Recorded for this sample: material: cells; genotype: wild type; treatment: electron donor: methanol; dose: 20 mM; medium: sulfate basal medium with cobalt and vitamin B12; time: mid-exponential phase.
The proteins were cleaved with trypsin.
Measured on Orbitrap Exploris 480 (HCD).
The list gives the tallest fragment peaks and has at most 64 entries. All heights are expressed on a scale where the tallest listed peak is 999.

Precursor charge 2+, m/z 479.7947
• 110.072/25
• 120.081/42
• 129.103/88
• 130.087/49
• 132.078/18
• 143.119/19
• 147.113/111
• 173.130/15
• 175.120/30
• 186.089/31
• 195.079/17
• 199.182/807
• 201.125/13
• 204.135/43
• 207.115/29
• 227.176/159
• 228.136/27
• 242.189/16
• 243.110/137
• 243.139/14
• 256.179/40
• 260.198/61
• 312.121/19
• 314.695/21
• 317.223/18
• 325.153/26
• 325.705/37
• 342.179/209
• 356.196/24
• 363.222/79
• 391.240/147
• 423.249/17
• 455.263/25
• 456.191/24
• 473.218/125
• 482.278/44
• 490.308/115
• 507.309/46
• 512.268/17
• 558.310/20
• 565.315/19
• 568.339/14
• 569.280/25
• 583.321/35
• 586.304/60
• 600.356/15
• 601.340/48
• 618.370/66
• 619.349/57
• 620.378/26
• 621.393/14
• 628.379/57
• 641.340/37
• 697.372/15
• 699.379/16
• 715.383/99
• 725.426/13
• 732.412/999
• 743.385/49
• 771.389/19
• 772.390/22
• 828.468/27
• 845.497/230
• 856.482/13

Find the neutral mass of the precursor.
First m/z − 1.00728, then × 2: 957.575 Da.

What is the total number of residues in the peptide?
The peptide is 8 residues long.

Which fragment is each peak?
y1+: 147.113
y2+: 260.198
y3+: 391.240
y4+: 490.308
y5+: 618.370
y6+: 732.412
y7+: 845.497
y7++: 423.249
b2+: 227.176
y1-H2O+: 129.103
y1-NH3+: 130.087
y2-H2O+: 242.189
y5-NH3+: 601.340
y6-NH3+: 715.383
y7-NH3+: 828.468
a2+: 199.182
internal-IN: 228.136
internal-NQ: 243.110
internal-NQV: 342.179
internal-INQ: 356.196
internal-INQV: 455.263
internal-NQVM: 473.218

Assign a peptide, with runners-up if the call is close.
LINQVMLK (prob. 99%)

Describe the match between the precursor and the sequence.
Expected m/z 479.7913; deviation +7.0 ppm.